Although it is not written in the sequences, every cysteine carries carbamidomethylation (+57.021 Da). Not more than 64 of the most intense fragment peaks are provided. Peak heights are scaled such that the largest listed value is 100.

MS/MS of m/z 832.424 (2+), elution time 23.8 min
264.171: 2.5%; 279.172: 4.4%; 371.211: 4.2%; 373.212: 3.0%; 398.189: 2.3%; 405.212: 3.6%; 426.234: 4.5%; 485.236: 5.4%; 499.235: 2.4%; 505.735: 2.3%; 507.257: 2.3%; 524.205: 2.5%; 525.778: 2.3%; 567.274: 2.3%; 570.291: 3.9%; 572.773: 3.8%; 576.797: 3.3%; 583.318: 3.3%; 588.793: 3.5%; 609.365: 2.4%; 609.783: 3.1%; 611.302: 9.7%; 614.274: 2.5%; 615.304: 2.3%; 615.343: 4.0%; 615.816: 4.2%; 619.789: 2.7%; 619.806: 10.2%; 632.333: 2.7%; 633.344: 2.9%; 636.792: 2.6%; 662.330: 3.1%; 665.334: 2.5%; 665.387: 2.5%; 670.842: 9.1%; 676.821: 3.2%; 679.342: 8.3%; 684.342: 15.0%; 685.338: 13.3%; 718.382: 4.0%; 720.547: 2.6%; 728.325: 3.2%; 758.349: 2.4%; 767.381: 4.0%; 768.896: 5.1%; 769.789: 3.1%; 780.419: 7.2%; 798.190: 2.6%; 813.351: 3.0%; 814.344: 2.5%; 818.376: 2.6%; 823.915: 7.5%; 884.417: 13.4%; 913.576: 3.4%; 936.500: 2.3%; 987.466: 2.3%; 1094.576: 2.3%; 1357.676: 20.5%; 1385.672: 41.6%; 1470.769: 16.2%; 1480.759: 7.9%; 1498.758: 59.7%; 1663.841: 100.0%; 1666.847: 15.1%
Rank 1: AGLQDENRPIGSFLF
Assignment confidence: 99%
Also possible: n/a
PTMs: none
Matched intensity: 68%
Bonds covered: 8 of 14
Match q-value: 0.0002
Taxon: Akkermansia muciniphila
Neutral mass: 1662.833 Da
Fragment assignments:
- y2 +LF, 279.17
- y3 +F, 426.23
- y5 +GS, 570.29
- y7 +PI, 780.42
- b5, 485.24
- b6 +E, 614.27
- b7 +N, 728.33
- b8 +R, 884.42
- b10 +PI, 1094.58
- b12++ +GS, 619.81
- b13 +F, 1385.67
- b14 +L, 1498.76
- b12-NH3++, 611.30
- b13-H2O++, 684.34
- b14-H2O, 1480.76
- a13, 1357.68
- a14, 1470.77
- parent-NH3++, 823.92
- parent, 1663.84
- int. IGSF, 405.21
- int. PIGSFL, 615.34

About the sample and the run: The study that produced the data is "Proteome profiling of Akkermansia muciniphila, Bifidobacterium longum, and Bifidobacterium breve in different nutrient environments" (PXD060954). Taxonomy: Akkermansia muciniphila ATCC BAA-835. Conditions of this sample: strain: ATCC BAA-835; treatment: monoculture; medium: BHI base medium; material: cell pellet; time: 24 h. Peptides were produced with trypsin as the protease. Measurements were performed with timsTOF Pro as the instrument.